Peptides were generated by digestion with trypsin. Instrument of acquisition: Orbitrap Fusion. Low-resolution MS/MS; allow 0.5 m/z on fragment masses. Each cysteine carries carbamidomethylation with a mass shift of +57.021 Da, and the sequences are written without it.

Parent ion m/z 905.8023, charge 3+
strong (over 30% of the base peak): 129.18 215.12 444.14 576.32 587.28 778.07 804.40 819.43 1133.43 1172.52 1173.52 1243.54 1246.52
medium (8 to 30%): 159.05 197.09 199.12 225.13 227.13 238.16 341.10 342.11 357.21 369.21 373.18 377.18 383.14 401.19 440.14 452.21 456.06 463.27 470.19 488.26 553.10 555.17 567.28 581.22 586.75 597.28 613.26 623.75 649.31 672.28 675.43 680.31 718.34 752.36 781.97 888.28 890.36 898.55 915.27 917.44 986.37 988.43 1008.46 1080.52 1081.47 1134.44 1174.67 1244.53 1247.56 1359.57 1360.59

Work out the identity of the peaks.
377.18 y_3
576.32 y_5
675.43 y_6
804.40 y_7
917.44 y_8
988.43 y_9
1172.52 y_11
587.28 y_11^2+
1243.54 y_12
357.21 b_3
986.37 b_8
1133.43 b_9
567.28 b_9^2+
1246.52 b_10
623.75 b_10^2+
1359.57 b_11
613.26 y_12-H2O^2+
680.31 b_6-H2O or b_11^2+
1134.44 b_9 13C
1173.52 y_11 13C
1247.56 b_10 13C
1360.59 b_11 13C

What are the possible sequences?
KVEPEDQCFLLIAPSAIEVAQTEK (confident)

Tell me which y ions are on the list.
y3, y5, y6, y7, y8, y9, y11 and y12.